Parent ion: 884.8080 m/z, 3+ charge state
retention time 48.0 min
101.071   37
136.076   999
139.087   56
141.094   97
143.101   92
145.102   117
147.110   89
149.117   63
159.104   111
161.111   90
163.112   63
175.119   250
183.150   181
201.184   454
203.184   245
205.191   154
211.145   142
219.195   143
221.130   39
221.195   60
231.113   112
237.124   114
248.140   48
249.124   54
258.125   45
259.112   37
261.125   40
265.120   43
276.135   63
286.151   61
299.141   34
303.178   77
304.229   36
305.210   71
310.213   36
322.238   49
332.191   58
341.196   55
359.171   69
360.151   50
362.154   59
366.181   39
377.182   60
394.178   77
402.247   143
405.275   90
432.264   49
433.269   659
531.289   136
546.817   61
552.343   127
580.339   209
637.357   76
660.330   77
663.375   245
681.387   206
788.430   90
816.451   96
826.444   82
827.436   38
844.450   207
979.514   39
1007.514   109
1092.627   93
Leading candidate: (+304.21)-QFTYYPLVEDK(+304.21)EEVQR
Confidence: 0.99
Chemical formula: C107[13C]14H186N28[15N]2O36; Monoisotopic mass: 2651.4056 Da; Share of listed intensity explained: 63%; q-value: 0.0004; Measured neutral mass: 2651.402 Da
Labelled peaks: immonium Y 136.076, b(1) 433.269, y(1) 175.119, b(3)-18 663.375, b(2) 580.339, b(4) 844.450, b(3) 681.387, int(PL-28) 183.150, y(3) 402.247, int(PL) 211.145, y(4) 531.289, a(2) 552.343, int(TY-28) 237.124, int(FT-18) 231.113, b(5) 1007.514, a(4) 816.451, y(6) 1092.627, a(1) 405.275, b(4)-18 826.444, y(5) 660.330, y(2) 303.178, cleaved tag 305.210, y(2)-17 286.151, y(6)^2 546.817, int(FT) 249.124, int(TY) 265.120, int(YP) 261.125, int(FT-28) 221.130, a(5) 979.514, b(4)-18+i 827.436, immonium Q 101.071, int(PLV) 310.213

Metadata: Source organism: Rattus rattus. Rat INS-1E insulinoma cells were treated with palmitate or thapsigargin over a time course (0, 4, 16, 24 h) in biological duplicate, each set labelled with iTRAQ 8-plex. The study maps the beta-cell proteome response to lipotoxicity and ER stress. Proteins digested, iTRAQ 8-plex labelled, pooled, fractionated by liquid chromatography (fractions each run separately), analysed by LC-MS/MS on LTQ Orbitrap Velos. The sample: material: INS-1E insulinoma cells; strain: INS-1E. Enzyme used for proteolysis: trypsin. Fragmentation: HCD; instrument: LTQ Orbitrap Velos.